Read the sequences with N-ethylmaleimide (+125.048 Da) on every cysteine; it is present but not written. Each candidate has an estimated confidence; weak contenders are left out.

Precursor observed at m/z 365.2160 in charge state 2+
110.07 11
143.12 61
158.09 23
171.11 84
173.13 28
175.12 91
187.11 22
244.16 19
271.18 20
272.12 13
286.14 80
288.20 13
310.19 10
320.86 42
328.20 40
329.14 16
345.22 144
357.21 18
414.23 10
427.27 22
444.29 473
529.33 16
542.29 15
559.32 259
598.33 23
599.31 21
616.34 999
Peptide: IGDVGLR
Match probability: 0.99
Modifications: none; Intensity explained: 93%; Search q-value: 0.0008; Precursor neutral mass: 728.417 Da
Annotation: y6 = 616.34, y4 = 444.29, y5 = 559.32, y3 = 345.22, y1 = 175.12, b2 = 171.11, b3 = 286.14, a2 = 143.12, y3-17 = 328.20, y1-17 = 158.09, y6-18 = 598.33, y4-17 = 427.27, y6-17 = 599.31, y2-17 = 271.18, internal-GDVG = 329.14, y5-17 = 542.29, internal-GDV = 272.12, y2 = 288.20

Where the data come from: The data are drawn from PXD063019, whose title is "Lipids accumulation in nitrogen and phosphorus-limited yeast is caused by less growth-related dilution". Organisms in this study: Yarrowia lipolytica and Rhodotorula toruloides. Sample details: strain: IFO0880; material: cells; method: label-free data-dependent acquisition, Orbitrap Fusion Lumos. Protein digestion was performed with trypsin. Method used for fragmentation: HCD.